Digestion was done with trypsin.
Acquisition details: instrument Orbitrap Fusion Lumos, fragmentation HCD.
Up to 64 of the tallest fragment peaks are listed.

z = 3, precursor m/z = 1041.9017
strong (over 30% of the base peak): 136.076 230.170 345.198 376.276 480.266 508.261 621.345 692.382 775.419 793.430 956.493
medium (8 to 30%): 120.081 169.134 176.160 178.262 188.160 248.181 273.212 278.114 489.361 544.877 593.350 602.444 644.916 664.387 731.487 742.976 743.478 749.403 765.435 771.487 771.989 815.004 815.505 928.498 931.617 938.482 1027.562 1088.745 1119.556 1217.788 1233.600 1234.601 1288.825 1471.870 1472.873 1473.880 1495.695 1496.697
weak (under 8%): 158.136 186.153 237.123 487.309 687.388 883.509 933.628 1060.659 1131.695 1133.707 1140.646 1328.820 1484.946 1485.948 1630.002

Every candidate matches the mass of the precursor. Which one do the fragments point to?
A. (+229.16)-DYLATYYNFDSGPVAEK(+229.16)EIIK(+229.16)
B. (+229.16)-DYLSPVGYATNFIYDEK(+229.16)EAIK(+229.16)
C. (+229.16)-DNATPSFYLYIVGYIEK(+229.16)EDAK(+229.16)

A, i.e. (+229.16)-DYLATYYNFDSGPVAEK(+229.16)EIIK(+229.16).

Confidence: 0.99
Fragment assignments: 230.17 is whole tag, 345.20 is b1, 621.35 is b3, 508.26 is b2, 692.38 is b4, 793.43 is b5, 376.28 is y1, 136.08 is Imm-Y, 775.42 is b5-H2O, 480.27 is a2, 956.49 is b6, 489.36 is y2, 593.35 is a3, 815.51 is y11^2+ iso1, 602.44 is y3, 938.48 is b6-H2O, 815.00 is y11^2+, 731.49 is y4, 1119.56 is b7, 1234.60 is b8 iso1, 1288.83 is y7, 928.50 is a6, 1088.75 is y5, 1233.60 is b8, 644.92 is y7^2+, 1496.70 is b10 iso1, 743.48 is y9^2+ iso1, 765.44 is a5, 742.98 is y9^2+, 544.88 is y5^2+, 771.99 is y10^2+ iso1, 664.39 is a4, 1495.70 is b10, 1217.79 is y6, 278.11 is int YN, 771.49 is y10^2+, 120.08 is Imm-F, 687.39 is int AEK(+229.16)E, 883.51 is int PVAEK(+229.16)E, 487.31 is int EK(+229.16), 1485.95 is y9 iso1, 1484.95 is y9